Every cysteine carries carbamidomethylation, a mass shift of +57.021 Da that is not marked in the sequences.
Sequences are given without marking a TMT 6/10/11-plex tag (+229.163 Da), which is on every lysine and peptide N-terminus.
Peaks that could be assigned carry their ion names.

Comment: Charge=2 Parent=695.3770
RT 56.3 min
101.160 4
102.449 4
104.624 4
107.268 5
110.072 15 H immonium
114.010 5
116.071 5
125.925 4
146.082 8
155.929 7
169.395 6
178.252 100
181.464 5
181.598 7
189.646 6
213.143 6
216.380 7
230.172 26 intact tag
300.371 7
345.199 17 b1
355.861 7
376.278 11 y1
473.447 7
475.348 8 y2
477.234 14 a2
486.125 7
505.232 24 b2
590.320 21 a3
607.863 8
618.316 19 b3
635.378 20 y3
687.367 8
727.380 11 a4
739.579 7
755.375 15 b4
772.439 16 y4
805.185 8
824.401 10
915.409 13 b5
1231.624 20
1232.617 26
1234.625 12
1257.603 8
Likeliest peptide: DCIHCVK
Posterior probability: 0.99
Competing matches: none found
Modified residues: only the fixed ones; Molecular formula: C53[13C]8H102N14[15N]2O16S2; Intensity explained: 42%; Backbone bonds with an ion: 6 of 6; Protein match: GCN5-related N-acetyltransferase (Dhaf_3092, B8G054); Protein positions: 131-137; Protein's organism: Desulfitobacterium hafniense; Observed mass: 1388.739 Da

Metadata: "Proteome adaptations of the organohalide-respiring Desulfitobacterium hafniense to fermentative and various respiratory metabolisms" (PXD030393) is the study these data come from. The sample material stems from Desulfitobacterium hafniense DCB-2. Sample details: strain: DCB-2; material: cells; extract: OFF-Gel peptide fraction; fraction: 09. Protease used: trypsin. Which instrument and fragmentation? Orbitrap Fusion Lumos and HCD.